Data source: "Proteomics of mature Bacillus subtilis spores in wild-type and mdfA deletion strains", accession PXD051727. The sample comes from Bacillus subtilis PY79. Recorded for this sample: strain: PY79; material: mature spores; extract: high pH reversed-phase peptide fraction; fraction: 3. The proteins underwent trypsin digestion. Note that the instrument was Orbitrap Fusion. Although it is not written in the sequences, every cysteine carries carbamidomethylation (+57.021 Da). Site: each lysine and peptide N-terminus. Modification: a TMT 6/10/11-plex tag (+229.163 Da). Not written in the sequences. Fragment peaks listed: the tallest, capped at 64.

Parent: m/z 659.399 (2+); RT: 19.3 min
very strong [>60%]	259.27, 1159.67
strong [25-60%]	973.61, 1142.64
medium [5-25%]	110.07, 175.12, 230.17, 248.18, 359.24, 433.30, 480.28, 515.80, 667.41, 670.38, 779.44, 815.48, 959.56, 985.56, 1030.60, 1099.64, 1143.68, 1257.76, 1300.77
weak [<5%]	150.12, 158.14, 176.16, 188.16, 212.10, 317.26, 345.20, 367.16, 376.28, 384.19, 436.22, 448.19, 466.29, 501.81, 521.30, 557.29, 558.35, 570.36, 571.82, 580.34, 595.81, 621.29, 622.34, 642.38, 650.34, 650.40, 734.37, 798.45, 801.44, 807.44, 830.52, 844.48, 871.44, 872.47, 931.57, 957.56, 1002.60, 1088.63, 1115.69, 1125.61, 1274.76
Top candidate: DKQEAIR (98%)
Modifications: only the fixed ones
Chemical formula: C51[13C]8H102N14[15N]2O17
Calculated mass: 1316.7818 Da
Share of listed intensity explained: 24%
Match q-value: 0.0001
Protein match: Bifunctional riboflavin kinase/FMN adenylyltransferase (ribC, P54575)
Precursor neutral mass: 1316.783 Da
Order not shown by the fragments: K2-Q3
Interpreted peaks: {"175.12": "y1+", "230.17": "whole tag", "345.20": "b1+", "359.24": "y3+", "480.28": "b4++", "515.80": "b5++", "650.40": "precursor-H2O++", "830.52": "b3+", "931.57": "a4+", "959.56": "b4+", "973.61": "y6+", "1002.60": "a5+", "1030.60": "b5+", "1115.69": "a6+", "1143.68": "b6+"}